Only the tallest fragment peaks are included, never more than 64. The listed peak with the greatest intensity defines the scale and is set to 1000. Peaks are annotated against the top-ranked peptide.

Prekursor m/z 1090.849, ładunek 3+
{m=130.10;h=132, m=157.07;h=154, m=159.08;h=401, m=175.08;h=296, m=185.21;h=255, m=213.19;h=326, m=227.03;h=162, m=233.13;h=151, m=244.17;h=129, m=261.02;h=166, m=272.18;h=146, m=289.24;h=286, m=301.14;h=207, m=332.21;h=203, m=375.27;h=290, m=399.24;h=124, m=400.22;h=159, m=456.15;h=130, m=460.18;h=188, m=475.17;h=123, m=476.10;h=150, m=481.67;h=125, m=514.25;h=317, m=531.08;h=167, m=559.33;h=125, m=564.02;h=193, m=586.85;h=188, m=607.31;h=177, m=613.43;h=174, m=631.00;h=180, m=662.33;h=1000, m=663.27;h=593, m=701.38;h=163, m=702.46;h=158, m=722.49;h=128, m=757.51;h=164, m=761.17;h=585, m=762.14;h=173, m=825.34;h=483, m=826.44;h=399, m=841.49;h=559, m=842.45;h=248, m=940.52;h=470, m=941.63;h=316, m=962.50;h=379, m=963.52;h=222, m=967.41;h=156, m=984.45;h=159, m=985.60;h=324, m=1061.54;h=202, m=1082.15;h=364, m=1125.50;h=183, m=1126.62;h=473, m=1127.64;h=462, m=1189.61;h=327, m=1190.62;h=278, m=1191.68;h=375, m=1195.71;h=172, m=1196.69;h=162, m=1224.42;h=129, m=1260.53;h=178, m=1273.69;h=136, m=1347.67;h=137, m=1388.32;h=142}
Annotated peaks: 175.08 y1, 289.24 y2, 662.33 y5, 825.34 y6, 962.50 y7, 481.67 y7++, 1061.54 y8, 1189.61 y9, 1260.53 y10, 631.00 y10++, 761.17 y12++, 399.24 b3, 514.25 b4, 613.43 b5, 841.49 b7, 940.52 b8, 1126.62 b9, 564.02 b9++, 1273.69 b10, 157.07 y1-H2O, 272.18 y2-NH3, 400.22 y3-H2O, 159.08 immonium W, 842.45 b7 iso1, 941.63 b8 iso1, 963.52 y7 iso1, 1190.62 y9 iso1
Leading candidate: RIEDVLDVWFDSGSMPYAQVHYPFENR
Chance of being right: 0.99
Close rivals: none close
Mods: none | Calculated mass: 3269.5240 Da | Cleavages seen: 16 of 26 | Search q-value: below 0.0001 | Protein match: Isoleucine--tRNA ligase (ileS, A0QX46) | Location: 531-557 | Species: Mycolicibacterium smegmatis | Observed mass: 3269.525 Da | Order not shown by the fragments: R1-E3, L6-D7, D11-M15, P16-Y17, P23-E25

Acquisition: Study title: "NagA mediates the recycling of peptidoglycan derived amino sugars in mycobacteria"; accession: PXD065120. Species of origin: Mycolicibacterium smegmatis. Sample conditions: material: whole cells; medium: Middlebrook 7H9; time: mid-exponential phase (OD600 0.8); genotype: wild type. The peptides result from digestion with trypsin. The measurements were made on Orbitrap Fusion. MS2 resolution: low (0.5 m/z tolerance).